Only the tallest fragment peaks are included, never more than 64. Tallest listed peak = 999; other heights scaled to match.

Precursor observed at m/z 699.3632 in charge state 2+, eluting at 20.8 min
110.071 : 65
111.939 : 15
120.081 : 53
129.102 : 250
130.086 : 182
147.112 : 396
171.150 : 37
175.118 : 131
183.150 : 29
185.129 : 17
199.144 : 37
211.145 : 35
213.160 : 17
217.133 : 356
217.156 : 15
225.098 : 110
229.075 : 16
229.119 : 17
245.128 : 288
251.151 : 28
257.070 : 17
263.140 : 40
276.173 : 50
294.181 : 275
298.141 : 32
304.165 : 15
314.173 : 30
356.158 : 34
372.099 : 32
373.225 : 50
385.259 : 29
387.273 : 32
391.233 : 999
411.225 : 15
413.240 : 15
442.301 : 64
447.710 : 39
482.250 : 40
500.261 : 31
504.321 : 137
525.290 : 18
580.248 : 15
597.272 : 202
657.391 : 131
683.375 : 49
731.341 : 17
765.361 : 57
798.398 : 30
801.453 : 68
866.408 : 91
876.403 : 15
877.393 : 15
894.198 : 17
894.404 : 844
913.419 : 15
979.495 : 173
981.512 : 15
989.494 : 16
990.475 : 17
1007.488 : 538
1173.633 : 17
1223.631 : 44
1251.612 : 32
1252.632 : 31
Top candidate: SHTRDPAEIPFK [high, 99%]
Modifications: none | Precursor error: +1.4 ppm | Matched intensity: 83% | Backbone bonds with an ion: 8 of 11 | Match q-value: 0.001 | Neutral mass: 1396.712 Da
Fragment assignments: y1 = 147.112 | y2 = 294.181 | y3 = 391.233 | y4 = 504.321 | y7 = 801.453 | y10 = 1173.633 | b2 = 225.098 | b4 = 482.250 | b5 = 597.272 | b7 = 765.361 | b8 = 894.404 | b8++ = 447.710 | b9 = 1007.488 | b11 = 1251.612 | y1-H2O = 129.102 | y1-NH3 = 130.086 | y3-H2O = 373.225 | b5-NH3 = 580.248 | b8-H2O = 876.403 | a8 = 866.408 | a9 = 979.495 | int(IP-CO) = 183.150 | int(IP) = 211.145 | int(PF-CO) = 217.133 | int(PF) = 245.128 | int(PAE) = 298.141 | int(AEI) = 314.173 | int(PAEI) = 411.225 | imm(H) = 110.071 | imm(F) = 120.081

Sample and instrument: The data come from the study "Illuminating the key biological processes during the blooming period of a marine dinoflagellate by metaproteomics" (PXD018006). The sample was taken from Prorocentrum donghaiense. Digestion enzyme: trypsin. Instrument: Q Exactive HF; fragmentation: HCD.